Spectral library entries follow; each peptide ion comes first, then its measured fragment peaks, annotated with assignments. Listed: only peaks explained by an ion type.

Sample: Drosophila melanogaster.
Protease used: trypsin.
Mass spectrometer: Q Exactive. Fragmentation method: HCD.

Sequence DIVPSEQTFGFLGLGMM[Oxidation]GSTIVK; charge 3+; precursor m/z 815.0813
1427.731=0.050 = y(14) M+1, 1426.729=0.044 = y(14)
1222.651=0.081 = y(12), 1109.567=0.244 = y(11)
1052.543=0.048 = y(10), 1045.568=0.144 = y(11)-64
939.464=0.308 = y(9), 882.440=0.084 = y(8)
875.466=0.183 = y(9)-64, 818.440=0.064 = y(8)-64
751.403=0.154 = y(7), 687.400=0.062 = y(7)-64
604.367=0.139 = y(6), 543.243=0.067 = int. PSEQT
460.310=0.056 = y(4), 442.193=0.168 = int. PSEQ
328.187=0.139 = b(3), 314.134=0.082 = int. PSE
296.124=0.066 = int. PSE-18, 246.181=0.128 = y(2)
229.118=0.949 = b(2), 228.134=0.041 = int. GLG
215.139=0.046 = int. TI, 201.123=1.000 = a(2)
185.092=0.069 = int. PS, 171.113=0.056 = int. LG
167.081=0.045 = int. PS-18, 157.097=0.046 = int. PS-28
147.113=0.192 = y(1), 143.118=0.063 = int. LG-28
130.086=0.119 = y(1)-17, 129.102=0.097 = y(1)-18
120.081=0.583 = imm(F), 104.053=0.049 = imm(M)
102.055=0.045 = imm(E), 101.071=0.041 = imm(Q)
Confidence: confident, 98%

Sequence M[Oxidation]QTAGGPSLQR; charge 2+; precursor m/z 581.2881
1014.540=0.089 = y(10), 997.496=0.096 = y(10)-17
886.472=1.000 = y(9), 868.455=0.149 = y(9)-18
785.426=0.869 = y(8), 714.389=0.811 = y(7)
697.357=0.064 = y(7)-17, 657.367=0.270 = y(6)
600.346=0.239 = y(5), 572.287=0.084 = prec-18^2
430.173=0.072 = b(4)-18, 377.150=0.166 = b(3)
359.137=0.143 = b(3)-18, 313.149=0.148 = b(3)-64
303.179=0.081 = y(2), 286.150=0.079 = y(2)-17
276.101=0.486 = b(2), 259.074=0.375 = b(2)-17
212.103=0.328 = b(2)-64, 201.123=0.074 = int. SL
185.091=0.069 = int. PS, 175.119=0.510 = y(1)
173.092=0.116 = int. TA, 155.081=0.155 = int. GP
127.087=0.077 = int. GP-28, 101.071=0.260 = imm(Q)
Confidence: confident, 99%